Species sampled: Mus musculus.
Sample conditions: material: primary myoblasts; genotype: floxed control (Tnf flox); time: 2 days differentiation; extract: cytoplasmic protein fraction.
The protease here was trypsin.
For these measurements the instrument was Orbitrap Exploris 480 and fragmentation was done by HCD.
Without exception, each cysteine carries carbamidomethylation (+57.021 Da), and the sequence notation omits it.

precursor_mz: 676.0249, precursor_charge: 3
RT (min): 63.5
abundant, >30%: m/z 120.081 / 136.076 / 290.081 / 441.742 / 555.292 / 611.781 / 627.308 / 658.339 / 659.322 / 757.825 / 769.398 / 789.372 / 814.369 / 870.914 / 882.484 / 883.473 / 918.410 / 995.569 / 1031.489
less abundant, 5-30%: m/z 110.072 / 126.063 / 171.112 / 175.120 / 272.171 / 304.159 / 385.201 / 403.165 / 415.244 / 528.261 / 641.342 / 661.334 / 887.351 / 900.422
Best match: RQDQLQLLIEEQDLER
Probability correct: 99%
Other candidates: none
Formula: C85H144N26O31
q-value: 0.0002
From protein: EH domain-binding protein 1-like protein 1 (Ehbp1l1, Q99MS7)
Location: 1614-1629
Organism: Mus musculus
Precursor neutral mass: 2025.053 Da
Fragment matches: 175.12 = y1; 304.16 = y2; 789.37 = y6; 918.41 = y7; 1031.49 = y8; 528.26 = b4; 641.34 = b5; 769.40 = b6; 385.20 = b6²⁺; 882.48 = b7; 441.74 = b7²⁺; 995.57 = b8; 900.42 = y7-H2O